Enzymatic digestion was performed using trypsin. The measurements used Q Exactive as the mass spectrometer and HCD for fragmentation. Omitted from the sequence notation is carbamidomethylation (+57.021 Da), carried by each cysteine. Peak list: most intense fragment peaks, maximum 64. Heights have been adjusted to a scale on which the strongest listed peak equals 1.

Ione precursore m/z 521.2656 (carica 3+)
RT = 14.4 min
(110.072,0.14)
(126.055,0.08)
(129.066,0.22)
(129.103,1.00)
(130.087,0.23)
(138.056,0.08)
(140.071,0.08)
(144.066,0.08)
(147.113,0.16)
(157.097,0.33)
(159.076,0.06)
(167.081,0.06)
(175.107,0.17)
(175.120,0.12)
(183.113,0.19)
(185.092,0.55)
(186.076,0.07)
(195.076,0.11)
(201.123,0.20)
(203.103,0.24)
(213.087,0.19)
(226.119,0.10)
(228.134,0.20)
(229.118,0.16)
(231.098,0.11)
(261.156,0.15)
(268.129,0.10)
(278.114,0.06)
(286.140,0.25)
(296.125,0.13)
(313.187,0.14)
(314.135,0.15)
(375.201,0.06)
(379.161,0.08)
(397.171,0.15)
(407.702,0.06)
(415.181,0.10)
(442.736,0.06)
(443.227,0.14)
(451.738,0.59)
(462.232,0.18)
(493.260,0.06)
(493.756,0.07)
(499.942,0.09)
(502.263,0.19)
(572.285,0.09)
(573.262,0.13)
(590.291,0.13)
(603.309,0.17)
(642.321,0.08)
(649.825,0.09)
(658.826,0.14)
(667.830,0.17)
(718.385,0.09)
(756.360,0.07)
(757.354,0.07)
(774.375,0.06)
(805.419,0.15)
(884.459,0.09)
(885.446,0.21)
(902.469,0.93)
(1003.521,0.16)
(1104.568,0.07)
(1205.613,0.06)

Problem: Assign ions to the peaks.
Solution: 147.113 y(1), 261.156 y(2), 375.201 y(3), 462.232 y(4), 590.291 y(5), 718.385 y(6), 805.419 y(7), 902.469 y(8), 451.738 y(8)++, 1003.521 y(9), 502.263 y(9)++, 1104.568 y(10), 1205.613 y(11), 603.309 y(11)++, 667.830 y(12)++, 129.066 b(2), 228.134 b(3), 129.103 y(1)-H2O, 130.087 y(1)-NH3, 572.285 y(5)-H2O, 573.262 y(5)-NH3, 884.459 y(8)-H2O, 885.446 y(8)-NH3, 442.736 y(8)-H2O++, 443.227 y(8)-NH3++, 493.260 y(9)-H2O++, 658.826 y(12)-H2O++, 157.097 internal-GV, 167.081 internal-PS-H2O, 175.107 internal-TT-CO, 185.092 internal-PS, 201.123 internal-VE-CO, 203.103 internal-TT, 213.087 internal-ET-H2O, 229.118 internal-VE, 231.098 internal-ET, 268.129 internal-GVE-H2O, 286.140 internal-GVE, 313.187 internal-PSK, 642.321 internal-PSKQSN

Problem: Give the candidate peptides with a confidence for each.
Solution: AGVETTTPSKQSNNK
ID confidence: very high, 99%

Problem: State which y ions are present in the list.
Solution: y1, y2, y3, y4, y5, y6, y7, y8, y9, y10, y11 and y12.

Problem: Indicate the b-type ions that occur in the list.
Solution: b2 and b3.